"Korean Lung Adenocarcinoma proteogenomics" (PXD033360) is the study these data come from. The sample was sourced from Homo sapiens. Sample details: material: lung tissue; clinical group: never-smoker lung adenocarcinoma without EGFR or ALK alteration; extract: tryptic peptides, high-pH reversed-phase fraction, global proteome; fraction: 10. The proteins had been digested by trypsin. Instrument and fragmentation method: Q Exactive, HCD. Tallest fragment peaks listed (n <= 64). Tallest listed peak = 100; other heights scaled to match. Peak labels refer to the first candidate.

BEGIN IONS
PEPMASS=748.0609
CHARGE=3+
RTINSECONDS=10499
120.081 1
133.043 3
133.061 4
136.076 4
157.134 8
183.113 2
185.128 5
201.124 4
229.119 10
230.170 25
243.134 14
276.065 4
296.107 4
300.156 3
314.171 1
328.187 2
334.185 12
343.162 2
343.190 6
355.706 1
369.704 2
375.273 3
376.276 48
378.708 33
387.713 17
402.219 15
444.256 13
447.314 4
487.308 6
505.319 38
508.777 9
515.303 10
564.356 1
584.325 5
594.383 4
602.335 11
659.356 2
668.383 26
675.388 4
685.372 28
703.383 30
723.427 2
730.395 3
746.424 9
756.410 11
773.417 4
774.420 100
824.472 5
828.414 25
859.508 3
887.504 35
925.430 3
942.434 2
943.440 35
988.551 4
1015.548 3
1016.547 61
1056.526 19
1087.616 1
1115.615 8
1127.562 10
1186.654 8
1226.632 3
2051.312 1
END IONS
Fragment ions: 774.420 -> b6; 1016.547 -> b8; 376.276 -> y1; 505.319 -> y2; 887.504 -> b7; 943.440 -> y5; 703.383 -> b5; 685.372 -> b5-H2O; 668.383 -> y3; 828.414 -> y4; 230.170 -> tag ion; 1056.526 -> y6; 402.219 -> b2; 243.134 -> int. LE; 756.410 -> b6-H2O; 602.335 -> b4; 229.119 -> int. DL; 1127.562 -> y7; 515.303 -> b3; 746.424 -> a6; 1115.615 -> b9; 157.134 -> int. AL-CO; 1186.654 -> b10; 487.308 -> a3; 584.325 -> b4-H2O; 185.128 -> int. AL; 276.065 -> int. DC[Carbamidomethyl]; 136.076 -> imm. Y; 988.551 -> a8; 201.124 -> int. LS; 675.388 -> a5; 925.430 -> y5-H2O; 859.508 -> a7; 133.043 -> imm. C(cam); 1226.632 -> y8; 300.156 -> int. EVA; 183.113 -> int. LS-H2O; 1087.616 -> a9; 314.171 -> int. ALE
Match: [TMT6plex]-GDLSTALEVAIDC[Carbamidomethyl]YEK[TMT6plex] - very strong, 99%
Formula: C92[13C]8H162N20[15N]2O33S | Bonds covered: 14 of 15 | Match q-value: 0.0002 | Protein match: Leucine-rich PPR motif-containing protein, mitochondrial (LRPPRC, P42704) | Residues: 836-851